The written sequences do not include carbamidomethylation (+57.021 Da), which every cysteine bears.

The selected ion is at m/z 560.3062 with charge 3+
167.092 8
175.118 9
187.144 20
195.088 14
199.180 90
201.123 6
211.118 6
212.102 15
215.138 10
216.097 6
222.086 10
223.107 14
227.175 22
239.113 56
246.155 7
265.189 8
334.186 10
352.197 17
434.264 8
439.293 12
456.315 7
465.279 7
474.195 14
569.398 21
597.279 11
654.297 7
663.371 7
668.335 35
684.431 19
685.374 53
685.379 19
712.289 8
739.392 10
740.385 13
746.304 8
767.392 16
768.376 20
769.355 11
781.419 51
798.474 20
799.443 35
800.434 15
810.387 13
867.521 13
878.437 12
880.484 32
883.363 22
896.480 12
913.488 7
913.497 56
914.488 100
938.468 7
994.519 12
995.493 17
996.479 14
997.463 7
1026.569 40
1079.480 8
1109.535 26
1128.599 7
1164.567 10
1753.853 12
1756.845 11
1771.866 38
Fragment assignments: y1 (175.118) | b4-NH3++ (212.102) | b6 (668.335) | y5 (685.379) | b7 (781.419) | b8 (880.484) | b9 (994.519)
Ranked matches:
1) GERPLDLVNPQVWR (fairly confident)
Formula: C75H119N23O21
Bond coverage: 5 of 13
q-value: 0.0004
Measured neutral mass: 1677.897 Da
Order not shown by the fragments: G1-D6, P10-W13

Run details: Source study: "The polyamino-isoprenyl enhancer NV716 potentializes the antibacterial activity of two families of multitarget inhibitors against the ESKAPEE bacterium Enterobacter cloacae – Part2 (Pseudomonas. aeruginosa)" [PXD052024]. Sample from Pseudomonas aeruginosa BWHPSA046. Conditions of this sample: strain: PAO1; material: total cell lysate; extract: streptavidin enrichment of desthiobiotin-clicked proteins. The peptides result from digestion with trypsin. Spectra were acquired on Q Exactive Plus. Note that fragments of known charge are reported as if singly charged.